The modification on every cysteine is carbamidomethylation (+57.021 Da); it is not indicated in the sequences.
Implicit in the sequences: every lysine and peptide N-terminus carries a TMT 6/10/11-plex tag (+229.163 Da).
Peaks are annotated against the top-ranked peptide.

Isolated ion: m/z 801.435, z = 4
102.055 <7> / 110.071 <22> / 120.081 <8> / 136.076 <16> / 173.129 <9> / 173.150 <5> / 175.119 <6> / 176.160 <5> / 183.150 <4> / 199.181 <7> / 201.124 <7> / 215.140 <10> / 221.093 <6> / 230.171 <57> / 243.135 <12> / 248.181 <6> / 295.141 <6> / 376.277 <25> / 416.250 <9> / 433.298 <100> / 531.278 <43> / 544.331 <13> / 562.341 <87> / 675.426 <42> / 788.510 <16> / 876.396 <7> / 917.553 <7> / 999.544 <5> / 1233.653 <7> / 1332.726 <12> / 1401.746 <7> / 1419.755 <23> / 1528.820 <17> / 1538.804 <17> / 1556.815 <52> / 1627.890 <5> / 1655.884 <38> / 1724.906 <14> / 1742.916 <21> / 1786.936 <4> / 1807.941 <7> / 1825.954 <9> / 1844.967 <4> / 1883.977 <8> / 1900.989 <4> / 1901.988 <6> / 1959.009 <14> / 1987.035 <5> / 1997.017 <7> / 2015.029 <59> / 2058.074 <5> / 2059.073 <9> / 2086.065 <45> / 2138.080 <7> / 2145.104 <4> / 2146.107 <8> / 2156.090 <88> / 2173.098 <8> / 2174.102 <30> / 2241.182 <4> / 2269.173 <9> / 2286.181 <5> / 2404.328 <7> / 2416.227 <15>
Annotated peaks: 376.277: y1 +K | 433.298: y2 +G | 562.341: y3 +E | 675.426: y4 +L | 788.510: y5 +L | 917.553: y6 +E | 416.250: b1 +W | 531.278: b2 +N(+0.98) | 876.396: b5 +TED | 1233.653: b6 +K | 1332.726: b7 +V | 1419.755: b8 +S | 1556.815: b9 +H | 1655.884: b10 +V | 1742.916: b11 +S | 1900.989: b13 +TG | 2015.029: b15 +GG | 2086.065: b16 +A | 2173.098: b17 +S | 2286.181: b18 +L | 544.331: y3-H2O | 1401.746: b8-H2O | 1538.804: b9-H2O | 1724.906: b11-H2O | 1825.954: b12-H2O | 1997.017: b15-H2O | 2269.173: b18-NH3 | 1528.820: a9 | 1627.890: a10 | 1987.035: a15 | 2058.074: a16 | 2145.104: a17 | 173.129: internal SL-CO | 201.124: internal SL | 215.140: internal LE-CO | 243.135: internal LE | 102.055: imm E | 110.071: imm H | 230.171: intact tag | 1901.988: b13 isotope | 2059.073: a16 isotope | 2146.107: a17 isotope
Candidates:
1. WN(+0.98)TEDKVSHVSTGGGASLELLEGK 99%
Elemental formula: C132[13C]12H231N32[15N]3O46; Share of listed intensity explained: 77%; Bonds covered: 19 of 23; Measured neutral mass: 3201.711 Da

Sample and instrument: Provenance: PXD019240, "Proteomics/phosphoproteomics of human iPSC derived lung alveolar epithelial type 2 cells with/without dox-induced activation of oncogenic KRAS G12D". Biological source: Homo sapiens. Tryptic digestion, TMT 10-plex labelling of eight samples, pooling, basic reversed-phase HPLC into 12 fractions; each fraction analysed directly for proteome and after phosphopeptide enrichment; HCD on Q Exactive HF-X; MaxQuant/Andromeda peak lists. Sample conditions: strain: iPSC line with NKX2-1 GFP and SFTPC tdTomato reporters; material: iPSC-derived alveolar epithelial type 2 cells; genotype: doxycycline-inducible KRAS G12D in AAVS1; extract: whole proteome; tmt mix: doxycycline vs vehicle. Digested with trypsin. Recorded on Q Exactive HF-X. Charge deconvolution was applied to those fragments whose charge was readable.